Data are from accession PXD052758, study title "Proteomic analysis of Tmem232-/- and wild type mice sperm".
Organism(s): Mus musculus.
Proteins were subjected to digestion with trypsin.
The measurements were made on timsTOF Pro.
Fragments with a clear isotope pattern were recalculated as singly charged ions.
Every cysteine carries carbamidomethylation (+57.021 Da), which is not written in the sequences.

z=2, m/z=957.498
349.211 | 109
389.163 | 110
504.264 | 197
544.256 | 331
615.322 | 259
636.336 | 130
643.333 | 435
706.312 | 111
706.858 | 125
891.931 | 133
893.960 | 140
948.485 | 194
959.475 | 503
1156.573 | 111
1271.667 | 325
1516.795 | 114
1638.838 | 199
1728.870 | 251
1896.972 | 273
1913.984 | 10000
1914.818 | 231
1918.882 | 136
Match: ILSDDVPIKEYHIDEK (probable)
Modifications: none
Molecular formula: C86H136N20O29
Calculated mass: 1912.9782 Da
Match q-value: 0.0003
Observed mass: 1912.981 Da
Residues the ladder does not order: I1-D5, P7-H12, I13-D14, E15-K16
Assignments: 504.264 -> y4, 544.256 -> b5, 636.336 -> y10^2, 643.333 -> b6, 891.931 -> y15-18^2, 948.485 -> p-18^2, 1271.667 -> y10, 1638.838 -> b14, 1913.984 -> p